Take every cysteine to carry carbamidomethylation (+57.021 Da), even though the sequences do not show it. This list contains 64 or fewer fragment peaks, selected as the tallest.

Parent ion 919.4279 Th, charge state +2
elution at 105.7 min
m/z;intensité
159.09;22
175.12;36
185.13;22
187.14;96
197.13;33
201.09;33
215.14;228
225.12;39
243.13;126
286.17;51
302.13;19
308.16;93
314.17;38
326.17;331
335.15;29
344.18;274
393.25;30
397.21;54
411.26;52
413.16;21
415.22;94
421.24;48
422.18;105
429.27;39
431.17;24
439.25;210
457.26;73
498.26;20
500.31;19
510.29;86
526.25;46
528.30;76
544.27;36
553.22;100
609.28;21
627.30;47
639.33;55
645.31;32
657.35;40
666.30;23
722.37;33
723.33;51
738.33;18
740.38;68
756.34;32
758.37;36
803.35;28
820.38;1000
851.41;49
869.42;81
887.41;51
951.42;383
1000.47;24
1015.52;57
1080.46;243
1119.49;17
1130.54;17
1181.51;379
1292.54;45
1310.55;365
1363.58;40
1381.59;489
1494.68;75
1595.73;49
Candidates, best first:
1. EITIAETEMPGLMSCR (99%)
Precursor error: -0.4 ppm
Share of listed intensity explained: 85%
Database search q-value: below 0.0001
Precursor neutral mass: 1836.841 Da
Order taken from the database: E1-I2
Identified fragments: 175.12 y1 | 335.15 y2 | 422.18 y3 | 553.22 y4 | 666.30 y5 | 723.33 y6 | 820.38 y7 | 951.42 y8 | 1080.46 y9 | 1181.51 y10 | 1310.55 y11 | 1381.59 y12 | 1494.68 y13 | 1595.73 y14 | 243.13 b2 | 344.18 b3 | 457.26 b4 | 528.30 b5 | 657.35 b6 | 803.35 y7-17 | 1292.54 y11-18 | 1363.58 y12-18 | 225.12 b2-18 | 326.17 b3-18 | 439.25 b4-18 | 510.29 b5-18 | 639.33 b6-18 | 740.38 b7-18 | 869.42 b8-18 | 1000.47 b9-18 | 215.14 a2 | 429.27 a4 | 500.31 a5 | 185.13 internal IA | 201.09 internal AE | 286.17 internal TIA | 302.13 internal AET | 314.17 internal IAE | 415.22 internal TIAE | 431.17 internal AETE

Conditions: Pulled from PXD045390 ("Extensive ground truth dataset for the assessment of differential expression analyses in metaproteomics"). The proteins had been digested by trypsin. For these measurements the instrument was Orbitrap Exploris 480 and fragmentation was done by HCD.